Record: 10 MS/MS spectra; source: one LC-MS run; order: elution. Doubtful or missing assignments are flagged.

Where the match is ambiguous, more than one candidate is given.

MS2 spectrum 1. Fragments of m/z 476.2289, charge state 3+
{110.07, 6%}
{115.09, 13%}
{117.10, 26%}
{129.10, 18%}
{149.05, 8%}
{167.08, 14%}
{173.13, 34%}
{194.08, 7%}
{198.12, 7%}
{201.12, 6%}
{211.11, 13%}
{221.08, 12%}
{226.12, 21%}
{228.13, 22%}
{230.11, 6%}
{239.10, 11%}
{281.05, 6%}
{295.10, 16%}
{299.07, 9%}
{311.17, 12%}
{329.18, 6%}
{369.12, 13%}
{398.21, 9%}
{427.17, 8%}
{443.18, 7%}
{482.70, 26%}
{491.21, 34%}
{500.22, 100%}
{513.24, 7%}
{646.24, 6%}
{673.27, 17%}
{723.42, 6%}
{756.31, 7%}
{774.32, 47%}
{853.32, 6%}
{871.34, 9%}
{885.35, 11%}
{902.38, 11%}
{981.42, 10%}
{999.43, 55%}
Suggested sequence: VQTVPQTC[Carbamidomethyl]DGH[Carbamidomethyl]K
Confidence in the match: likely
Marked peaks: [(500.22, "y8++"), (999.43, "y8"), (774.32, "y6"), (491.21, "y8-H2O++"), (173.13, "int(TV-CO)"), (228.13, "b2"), (226.12, "int(PQ)"), (673.27, "y5"), (211.11, "b2-NH3"), (311.17, "b3-H2O"), (885.35, "y7-NH3"), (902.38, "y7"), (981.42, "y8-H2O"), (398.21, "y3"), (513.24, "y4"), (198.12, "int(PQ-CO)"), (443.18, "y7-NH3++"), (756.31, "y6-H2O"), (110.07, "immonium H"), (201.12, "int(TV)"), (329.18, "b3"), (230.11, "int(QT)")]

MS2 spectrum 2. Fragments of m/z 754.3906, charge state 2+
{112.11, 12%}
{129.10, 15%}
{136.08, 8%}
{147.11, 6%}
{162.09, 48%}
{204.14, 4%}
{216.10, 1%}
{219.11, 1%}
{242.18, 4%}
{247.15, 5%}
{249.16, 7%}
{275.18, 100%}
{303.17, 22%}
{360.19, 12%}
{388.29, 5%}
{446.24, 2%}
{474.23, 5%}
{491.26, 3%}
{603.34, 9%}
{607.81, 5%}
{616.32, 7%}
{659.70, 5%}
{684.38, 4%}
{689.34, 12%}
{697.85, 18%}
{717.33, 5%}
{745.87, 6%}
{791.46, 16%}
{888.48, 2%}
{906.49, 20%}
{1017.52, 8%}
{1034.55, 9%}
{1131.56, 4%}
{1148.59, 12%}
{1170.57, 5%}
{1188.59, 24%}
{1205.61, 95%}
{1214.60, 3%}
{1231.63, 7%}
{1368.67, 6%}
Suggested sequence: [Delta:H(2)C(2)]-IYGNQDTSSQLKK
Confidence in the match: likely
Marked peaks: [(275.18, "a2"), (1205.61, "y11"), (1188.59, "y11-NH3"), (303.17, "b2"), (906.49, "y8"), (791.46, "y7"), (129.10, "y1-H2O"), (1148.59, "y10"), (112.11, "a1"), (360.19, "b3"), (1034.55, "y9"), (1017.52, "y9-NH3"), (136.08, "immonium Y"), (1368.67, "y12"), (147.11, "y1"), (745.87, "parent-NH3++"), (474.23, "b4"), (717.33, "b6"), (388.29, "y3"), (1131.56, "y10-NH3"), (888.48, "y8-H2O"), (446.24, "a4"), (216.10, "int(SQ)")]

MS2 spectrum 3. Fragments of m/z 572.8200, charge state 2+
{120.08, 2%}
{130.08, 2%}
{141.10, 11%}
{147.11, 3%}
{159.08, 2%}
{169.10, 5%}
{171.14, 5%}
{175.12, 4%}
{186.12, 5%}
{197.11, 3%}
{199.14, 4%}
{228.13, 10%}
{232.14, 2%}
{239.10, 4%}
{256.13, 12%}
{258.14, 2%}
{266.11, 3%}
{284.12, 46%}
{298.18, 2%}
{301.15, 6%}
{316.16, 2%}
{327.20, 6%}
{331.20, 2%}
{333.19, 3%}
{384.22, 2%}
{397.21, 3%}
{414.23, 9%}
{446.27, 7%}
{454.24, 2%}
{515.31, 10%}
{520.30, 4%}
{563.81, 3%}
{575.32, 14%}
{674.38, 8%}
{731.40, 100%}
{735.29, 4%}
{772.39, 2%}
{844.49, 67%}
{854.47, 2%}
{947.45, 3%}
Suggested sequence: DK[Carbamidomethyl]IGVELTGR
Confidence in the match: likely
Close rivals: [Carbamidomethyl]-DKIGVELTGR, long shot
Marked peaks, assuming the first: [(731.40, "y7"), (844.49, "y8"), (284.12, "b2-NH3"), (575.32, "y5"), (515.31, "y9++"), (414.23, "b3"), (674.38, "y6"), (446.27, "y4"), (301.15, "b2"), (175.12, "y1"), (397.21, "b3-NH3"), (333.19, "y3"), (563.81, "parent-H2O++"), (232.14, "y2"), (316.16, "y3-NH3")]

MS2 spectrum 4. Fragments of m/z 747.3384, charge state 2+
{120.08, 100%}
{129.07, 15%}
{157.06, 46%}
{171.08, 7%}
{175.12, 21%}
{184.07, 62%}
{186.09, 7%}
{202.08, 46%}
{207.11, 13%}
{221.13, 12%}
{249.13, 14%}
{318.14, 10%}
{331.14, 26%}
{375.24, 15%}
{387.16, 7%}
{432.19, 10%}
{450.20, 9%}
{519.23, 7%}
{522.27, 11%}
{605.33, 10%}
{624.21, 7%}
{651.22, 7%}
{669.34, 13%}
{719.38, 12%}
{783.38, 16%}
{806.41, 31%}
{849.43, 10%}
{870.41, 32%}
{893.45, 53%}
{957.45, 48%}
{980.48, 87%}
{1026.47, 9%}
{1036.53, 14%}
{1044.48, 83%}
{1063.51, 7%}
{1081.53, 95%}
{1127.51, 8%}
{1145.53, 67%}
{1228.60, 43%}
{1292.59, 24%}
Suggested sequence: [Carbamidomethyl]-GSFTSSSNFM[Oxidation]SIR
Confidence in the match: likely
Marked peaks: [(120.08, "immonium F"), (1081.53, "y10-CH4SO"), (980.48, "y9-CH4SO"), (1044.48, "y9"), (1145.53, "y10"), (184.07, "b2-H2O"), (893.45, "y8-CH4SO"), (957.45, "y8"), (202.08, "b2"), (1228.60, "y11-CH4SO"), (870.41, "y7"), (806.41, "y7-CH4SO"), (331.14, "b3-H2O"), (1292.59, "y11"), (175.12, "y1"), (783.38, "y6"), (375.24, "y3"), (669.34, "y5"), (719.38, "y6-CH4SO"), (522.27, "y4"), (432.19, "b4-H2O"), (450.20, "b4"), (1026.47, "y9-H2O"), (1127.51, "y10-H2O")]

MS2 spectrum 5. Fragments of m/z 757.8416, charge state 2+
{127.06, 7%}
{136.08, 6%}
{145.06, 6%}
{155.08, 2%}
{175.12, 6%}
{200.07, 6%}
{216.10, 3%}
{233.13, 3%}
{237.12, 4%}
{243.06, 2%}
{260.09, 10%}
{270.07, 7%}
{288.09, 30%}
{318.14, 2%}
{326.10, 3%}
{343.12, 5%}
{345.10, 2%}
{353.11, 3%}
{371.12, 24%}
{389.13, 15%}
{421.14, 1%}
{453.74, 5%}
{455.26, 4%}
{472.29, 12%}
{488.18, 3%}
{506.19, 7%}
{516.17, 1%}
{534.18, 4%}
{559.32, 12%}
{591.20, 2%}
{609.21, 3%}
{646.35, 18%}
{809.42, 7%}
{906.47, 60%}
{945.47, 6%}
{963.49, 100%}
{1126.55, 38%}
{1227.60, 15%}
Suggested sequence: [Carbamidomethyl]-DDTYGPYSSPSLR
Confidence in the match: toss-up
Close rivals: DD[Carbamidomethyl]TYGPYSSPSLR, long shot; D[Carbamidomethyl]DTYGPYSSPSLR, long shot
Marked peaks, assuming the first: [(963.49, "y9"), (906.47, "y8"), (1126.55, "y10"), (288.09, "b2"), (371.12, "b3-H2O"), (646.35, "y6"), (389.13, "b3"), (1227.60, "y11"), (472.29, "y4"), (559.32, "y5"), (260.09, "a2"), (270.07, "b2-H2O"), (809.42, "y7"), (145.06, "a1"), (136.08, "immonium Y"), (175.12, "y1"), (453.74, "y8++"), (455.26, "y4-NH3"), (534.18, "b4-H2O"), (609.21, "b5"), (591.20, "b5-H2O")]

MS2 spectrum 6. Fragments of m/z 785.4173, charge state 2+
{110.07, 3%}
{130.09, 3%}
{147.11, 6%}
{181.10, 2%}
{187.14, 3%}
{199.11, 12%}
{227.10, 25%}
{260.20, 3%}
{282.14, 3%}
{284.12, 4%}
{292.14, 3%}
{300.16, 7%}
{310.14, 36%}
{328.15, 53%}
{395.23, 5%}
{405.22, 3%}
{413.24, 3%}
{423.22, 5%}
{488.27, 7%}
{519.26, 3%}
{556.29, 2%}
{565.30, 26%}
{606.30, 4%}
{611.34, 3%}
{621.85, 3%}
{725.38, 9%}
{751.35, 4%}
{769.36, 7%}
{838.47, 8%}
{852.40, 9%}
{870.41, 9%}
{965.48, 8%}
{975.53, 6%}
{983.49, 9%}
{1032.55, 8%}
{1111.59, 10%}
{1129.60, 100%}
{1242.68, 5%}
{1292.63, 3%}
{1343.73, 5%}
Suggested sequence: [Delta:H(2)C(2)]-EATIPGHLNSYTIK
Confidence in the match: very likely
Mods: an acetaldehyde adduct on the N-terminus; Monoisotopic mass: 1568.8199 Da; Bonds covered: 10 of 13; From protein: Fibronectin (FN1, P02751); Protein positions: 656-669
Marked peaks: [(1129.60, "y10"), (328.15, "b3"), (310.14, "b3-H2O"), (565.30, "y10++"), (227.10, "b2"), (199.11, "a2"), (1111.59, "y10-H2O"), (725.38, "y6"), (838.47, "y7"), (1032.55, "y9"), (300.16, "a3"), (488.27, "y8++"), (147.11, "y1"), (975.53, "y8"), (1242.68, "y11"), (1343.73, "y12"), (606.30, "int(PGHLNS)"), (292.14, "int(PGH)"), (110.07, "immonium H"), (405.22, "int(IPGH)"), (621.85, "y11++"), (519.26, "int(PGHLN)"), (1292.63, "b12-H2O"), (611.34, "y5"), (130.09, "y1-NH3"), (260.20, "y2"), (556.29, "y10-H2O++")]

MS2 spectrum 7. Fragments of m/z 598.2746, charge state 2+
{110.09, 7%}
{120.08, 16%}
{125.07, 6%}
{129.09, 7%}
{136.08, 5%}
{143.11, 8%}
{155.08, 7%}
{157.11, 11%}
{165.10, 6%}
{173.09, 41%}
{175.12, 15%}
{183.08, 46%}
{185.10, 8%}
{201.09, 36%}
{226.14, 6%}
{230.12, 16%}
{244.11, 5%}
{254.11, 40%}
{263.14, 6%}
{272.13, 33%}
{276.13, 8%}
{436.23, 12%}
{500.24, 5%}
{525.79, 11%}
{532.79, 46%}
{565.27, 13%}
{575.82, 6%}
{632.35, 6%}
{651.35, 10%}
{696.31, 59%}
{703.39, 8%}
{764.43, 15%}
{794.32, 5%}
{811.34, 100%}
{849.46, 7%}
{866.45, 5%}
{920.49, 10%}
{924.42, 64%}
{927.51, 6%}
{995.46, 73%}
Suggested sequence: [Delta:H(2)C(2)]-SSALDMENFR
Confidence in the match: very likely
Mods: an acetaldehyde adduct on the N-terminus; Monoisotopic mass: 1194.5339 Da; Bonds covered: 7 of 9; From protein: Inter-alpha-trypsin inhibitor heavy chain H2 (ITIH2, P19823); Protein positions: 157-166
Marked peaks: [(811.34, "y6"), (995.46, "y8"), (924.42, "y7"), (696.31, "y5"), (183.08, "b2-H2O"), (173.09, "a2"), (254.11, "b3-H2O"), (201.09, "b2"), (272.13, "b3"), (120.08, "immonium F"), (175.12, "y1"), (565.27, "y4"), (436.23, "y3"), (500.24, "b5"), (794.32, "y6-NH3")]

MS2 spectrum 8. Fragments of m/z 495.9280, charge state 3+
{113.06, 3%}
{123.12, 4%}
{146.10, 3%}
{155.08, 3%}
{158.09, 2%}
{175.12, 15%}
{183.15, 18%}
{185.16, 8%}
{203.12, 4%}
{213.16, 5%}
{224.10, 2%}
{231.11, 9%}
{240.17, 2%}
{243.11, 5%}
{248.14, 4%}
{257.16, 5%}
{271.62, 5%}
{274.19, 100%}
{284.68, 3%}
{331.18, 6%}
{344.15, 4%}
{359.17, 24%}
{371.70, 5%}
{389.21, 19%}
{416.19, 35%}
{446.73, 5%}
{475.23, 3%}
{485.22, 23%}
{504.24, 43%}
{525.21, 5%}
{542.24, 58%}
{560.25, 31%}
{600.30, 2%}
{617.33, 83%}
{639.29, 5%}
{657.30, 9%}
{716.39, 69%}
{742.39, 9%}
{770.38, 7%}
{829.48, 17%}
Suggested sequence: [Delta:H(2)C(2)]-FGQGSGPIVLDDVR
Confidence in the match: very likely
Mods: an acetaldehyde adduct on the N-terminus; Monoisotopic mass: 1484.7623 Da; Bonds covered: 11 of 13; From protein: Scavenger receptor cysteine-rich domain-containing protein DMBT1 (DMBT1, Q9UGM3)
Marked peaks: [(274.19, "y2"), (617.33, "y5"), (716.39, "y6"), (542.24, "b6-H2O"), (504.24, "y4"), (416.19, "b4"), (560.25, "b6"), (359.17, "b3"), (485.22, "b5-H2O"), (389.21, "y3"), (829.48, "y7"), (175.12, "y1"), (657.30, "b7"), (742.39, "a8"), (231.11, "b2"), (185.16, "int(IV-CO)"), (770.38, "b8"), (331.18, "a3"), (257.16, "y2-NH3"), (639.29, "b7-H2O"), (243.11, "int(GQG)"), (213.16, "int(IV)"), (344.15, "int(LDD)"), (203.12, "a2"), (146.10, "a1"), (155.08, "int(GP)"), (158.09, "y1-NH3"), (600.30, "y5-NH3")]

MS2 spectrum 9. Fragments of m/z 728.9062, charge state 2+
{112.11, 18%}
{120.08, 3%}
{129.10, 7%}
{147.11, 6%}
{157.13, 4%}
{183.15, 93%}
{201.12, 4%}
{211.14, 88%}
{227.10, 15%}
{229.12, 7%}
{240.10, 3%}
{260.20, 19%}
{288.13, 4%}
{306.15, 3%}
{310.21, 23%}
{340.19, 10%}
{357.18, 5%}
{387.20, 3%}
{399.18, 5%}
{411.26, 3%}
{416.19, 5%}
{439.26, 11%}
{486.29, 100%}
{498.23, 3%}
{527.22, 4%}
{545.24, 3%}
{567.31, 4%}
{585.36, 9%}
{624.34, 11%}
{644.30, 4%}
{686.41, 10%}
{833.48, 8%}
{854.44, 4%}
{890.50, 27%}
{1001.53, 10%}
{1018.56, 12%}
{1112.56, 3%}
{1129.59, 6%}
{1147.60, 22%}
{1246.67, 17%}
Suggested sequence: [Delta:H(2)C(2)]-ALVEQGFTVPEIK
Confidence in the match: very likely
Mods: an acetaldehyde adduct on the N-terminus; Monoisotopic mass: 1455.7973 Da; Bonds covered: 10 of 12; From protein: Apolipoprotein B-100 (APOB, P04114); Protein positions: 2579-2591
Marked peaks: [(486.29, "y4"), (183.15, "a2"), (211.14, "b2"), (890.50, "y8"), (310.21, "b3"), (1147.60, "y10"), (260.20, "y2"), (1246.67, "y11"), (227.10, "int(PE)"), (1018.56, "y9"), (624.34, "b6"), (439.26, "b4"), (686.41, "y6"), (1001.53, "y9-NH3"), (340.19, "int(PEI)"), (585.36, "y5"), (833.48, "y7"), (229.12, "int(VE)"), (147.11, "y1"), (1129.59, "y10-H2O"), (357.18, "int(VEQ)"), (854.44, "b8-H2O"), (201.12, "int(TV)"), (567.31, "b5"), (288.13, "int(GFT-H2O)"), (411.26, "a4"), (306.15, "int(GFT)"), (120.08, "immonium F")]

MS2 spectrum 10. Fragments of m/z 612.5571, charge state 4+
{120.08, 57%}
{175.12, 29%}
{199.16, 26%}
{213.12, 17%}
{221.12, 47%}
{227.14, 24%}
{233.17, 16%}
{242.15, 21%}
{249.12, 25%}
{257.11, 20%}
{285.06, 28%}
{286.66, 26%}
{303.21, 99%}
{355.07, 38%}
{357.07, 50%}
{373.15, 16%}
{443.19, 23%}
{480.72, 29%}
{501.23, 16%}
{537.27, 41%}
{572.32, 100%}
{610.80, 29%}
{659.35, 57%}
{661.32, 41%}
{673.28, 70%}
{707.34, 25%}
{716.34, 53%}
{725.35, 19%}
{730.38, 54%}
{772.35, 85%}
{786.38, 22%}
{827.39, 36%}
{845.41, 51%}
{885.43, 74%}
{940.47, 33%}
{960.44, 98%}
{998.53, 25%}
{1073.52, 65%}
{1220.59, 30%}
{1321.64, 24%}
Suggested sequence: DK[Carbamidomethyl]DQEVLLQTFLDDASPGDKR
Confidence in the match: toss-up
Close rivals: DKDQE[Carbamidomethyl]VLLQTFLDDASPGDKR, long shot; D[Carbamidomethyl]KDQEVLLQTFLDDASPGDKR, long shot; DKD[Carbamidomethyl]QEVLLQTFLDDASPGDKR, long shot
Marked peaks, assuming the first: [(572.32, "y5"), (303.21, "y2"), (960.44, "y9"), (772.35, "b6"), (885.43, "b7"), (673.28, "b5"), (1073.52, "y10"), (659.35, "y6"), (120.08, "immonium F"), (730.38, "y7"), (716.34, "y13-H2O++"), (845.41, "y8"), (537.27, "y10++"), (661.32, "y12++"), (827.39, "y8-H2O"), (1220.59, "y11"), (610.80, "y11++"), (175.12, "y1"), (480.72, "y9++"), (286.66, "y5++"), (249.12, "int(TF)"), (1321.64, "y12"), (242.15, "int(LQ)"), (725.35, "y13++")]

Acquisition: Source species: Homo sapiens. The study tests whether human amniotic fluid glycoproteins bind the macrophage galactose-type C-type lectin (MGL, CLEC10A), a possible immunoregulatory route during pregnancy. Amniotic fluid proteins were isolated by MGL pull-down and by the GalNAc-binding lectins WFL and VVL, and identified by LC-MS/MS. MGL-isolated proteins were also separated by gel into fractions. Sample details: material: amniotic fluid. Digestion of the proteins employed trypsin. The experiment used Orbitrap Exploris 480 as its mass spectrometer.